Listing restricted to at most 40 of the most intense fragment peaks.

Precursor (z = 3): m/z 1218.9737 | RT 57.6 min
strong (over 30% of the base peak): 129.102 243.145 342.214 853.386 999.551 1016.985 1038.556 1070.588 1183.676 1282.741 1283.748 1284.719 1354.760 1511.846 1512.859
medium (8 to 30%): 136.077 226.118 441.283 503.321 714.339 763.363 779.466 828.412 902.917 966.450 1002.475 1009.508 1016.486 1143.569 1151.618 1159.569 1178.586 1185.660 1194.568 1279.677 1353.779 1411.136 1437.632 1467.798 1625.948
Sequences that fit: {"YDPSNYLLMHAMGPNVAGVIGTAVIAGYYIATLAK": "very likely, 90%"}
Modifications: none | Formula: C168H260N40O47S2 | Theoretical neutral mass: 3653.8626 Da | Matched intensity: 47% | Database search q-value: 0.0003 | Protein's organism: Akkermansia muciniphila | Measured neutral mass: 3653.899 Da
Matched peaks: [(129.102, "y1-H2O"), (136.077, "Y immonium"), (503.321, "y5"), (779.466, "y7"), (966.450, "b8"), (999.551, "y9"), (1070.588, "y10"), (1183.676, "y11"), (1282.741, "y12"), (1283.748, "y12 isotope"), (1353.779, "y13"), (1511.846, "y15"), (1512.859, "y15 isotope")]

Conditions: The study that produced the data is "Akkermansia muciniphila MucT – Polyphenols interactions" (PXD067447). Sample from Akkermansia muciniphila ATCC BAA-835. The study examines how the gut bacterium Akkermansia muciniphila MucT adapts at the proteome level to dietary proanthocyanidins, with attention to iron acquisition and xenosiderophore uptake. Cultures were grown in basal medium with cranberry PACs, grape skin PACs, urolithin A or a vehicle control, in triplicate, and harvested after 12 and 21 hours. Experimental condition: strain: MucT (ATCC BAA-835); material: cells; medium: basal medium; treatment: vehicle control; time: 21 h. The digestion used trypsin. Recorded with HCD fragmentation (instrument: Orbitrap Exploris 480).